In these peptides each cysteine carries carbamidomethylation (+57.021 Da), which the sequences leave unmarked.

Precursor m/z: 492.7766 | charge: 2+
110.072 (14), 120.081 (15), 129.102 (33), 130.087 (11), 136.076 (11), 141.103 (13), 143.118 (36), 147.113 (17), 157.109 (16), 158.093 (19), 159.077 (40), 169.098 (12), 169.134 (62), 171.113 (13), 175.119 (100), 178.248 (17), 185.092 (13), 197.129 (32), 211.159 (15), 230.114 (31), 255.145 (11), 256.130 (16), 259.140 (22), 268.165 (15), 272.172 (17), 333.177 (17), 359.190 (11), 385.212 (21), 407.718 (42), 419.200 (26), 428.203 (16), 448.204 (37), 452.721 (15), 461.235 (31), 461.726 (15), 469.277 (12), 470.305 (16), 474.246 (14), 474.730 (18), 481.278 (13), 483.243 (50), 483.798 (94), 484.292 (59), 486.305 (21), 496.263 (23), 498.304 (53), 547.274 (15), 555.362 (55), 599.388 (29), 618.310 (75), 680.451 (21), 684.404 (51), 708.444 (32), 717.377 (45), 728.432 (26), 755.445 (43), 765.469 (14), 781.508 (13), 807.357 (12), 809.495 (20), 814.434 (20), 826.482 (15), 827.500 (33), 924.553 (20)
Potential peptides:
- TGAAEAVLPR (95%)
Share of listed intensity explained: 23%
Measured neutral mass: 983.539 Da
What each peak is: 175.119 -> y1 | 272.172 -> y2 | 555.362 -> y5 | 684.404 -> y6 | 755.445 -> y7 | 826.482 -> y8 | 159.077 -> b2 | 230.114 -> b3 | 157.109 -> y1-H2O | 158.093 -> y1-NH3 | 255.145 -> y2-NH3
Likely interfering peptide: GIPVAVDGEK/2 at m/z 492.77, with 147.113 -> y1 | 171.113 -> b2 | 268.165 -> b3 | 333.177 -> y3 | 448.204 -> y4 | 547.274 -> y5 | 618.310 -> y6 | 717.377 -> y7 | 814.434 -> y8

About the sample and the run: The sample was sourced from Moorella thermoacetica ATCC 39073. Recorded for this sample: strain: ATCC 39073. Cleaved with trypsin. Instrument: Orbitrap Fusion Lumos (fragmentation by HCD).